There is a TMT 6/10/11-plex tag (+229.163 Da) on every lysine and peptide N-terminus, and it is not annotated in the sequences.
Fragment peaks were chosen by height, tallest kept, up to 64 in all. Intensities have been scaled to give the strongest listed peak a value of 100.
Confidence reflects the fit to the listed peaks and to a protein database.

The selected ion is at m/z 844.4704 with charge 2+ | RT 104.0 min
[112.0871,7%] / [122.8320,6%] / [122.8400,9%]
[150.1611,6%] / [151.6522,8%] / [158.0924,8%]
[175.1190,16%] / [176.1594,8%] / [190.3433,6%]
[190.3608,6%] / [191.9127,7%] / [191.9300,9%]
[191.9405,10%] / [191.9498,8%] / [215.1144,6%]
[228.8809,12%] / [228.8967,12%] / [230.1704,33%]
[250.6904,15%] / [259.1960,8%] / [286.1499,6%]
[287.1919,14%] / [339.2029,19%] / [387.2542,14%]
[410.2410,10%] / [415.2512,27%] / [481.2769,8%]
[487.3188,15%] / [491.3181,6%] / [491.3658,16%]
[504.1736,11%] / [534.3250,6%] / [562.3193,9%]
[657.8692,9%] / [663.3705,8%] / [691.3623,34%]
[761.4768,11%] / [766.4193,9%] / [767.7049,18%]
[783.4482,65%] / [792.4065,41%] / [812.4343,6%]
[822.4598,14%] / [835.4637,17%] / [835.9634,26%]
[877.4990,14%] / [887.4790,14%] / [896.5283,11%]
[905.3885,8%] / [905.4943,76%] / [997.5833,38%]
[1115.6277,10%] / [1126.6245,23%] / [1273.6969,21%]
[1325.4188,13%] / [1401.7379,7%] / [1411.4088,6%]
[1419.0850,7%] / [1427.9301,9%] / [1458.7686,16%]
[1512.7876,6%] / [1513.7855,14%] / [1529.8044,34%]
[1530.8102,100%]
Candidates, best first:
- GQFETIPLQAAAGR (secure)
PTMs: only the fixed ones; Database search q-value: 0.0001; Precursor neutral mass: 1686.926 Da; Order not shown by the fragments: P7-L8, Q9-G13
Annotated peaks:
mz,ion
112.0871,immonium R-NH3
158.0924,y1-NH3
175.1190,y1
215.1144,y2-NH3
230.1704,whole tag
259.1960,a1
286.1499,y3-NH3
287.1919,b1
339.2029,int PLQ
387.2542,a2
410.2410,int PLQA
415.2512,b2
481.2769,int PLQAA
534.3250,a3
562.3193,b3
663.3705,a4
691.3623,b4
766.4193,y8-NH3
783.4482,y8
792.4065,b5
835.4637,precursor-H2O++
835.9634,precursor-NH3++
877.4990,a6
887.4790,b6-H2O
896.5283,y9
905.4943,b6
997.5833,y10
1115.6277,b8
1126.6245,y11
1273.6969,y12
1401.7379,y13

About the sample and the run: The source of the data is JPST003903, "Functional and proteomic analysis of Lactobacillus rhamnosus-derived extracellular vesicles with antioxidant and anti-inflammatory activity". Sample source (organism): Lacticaseibacillus rhamnosus. Recorded for this sample: strain: BS-Pro-8 (KCTC 15876BP); material: bacterial vesicles (extracellular vesicles and cell-derived vesicles, pooled); method: TMT 6-plex, nano-LC C18, Orbitrap Exploris 480; tmt channels: extracellular vesicles and cell-derived vesicles. Proteins were digested with trypsin. For these spectra the fragmentation method was HCD.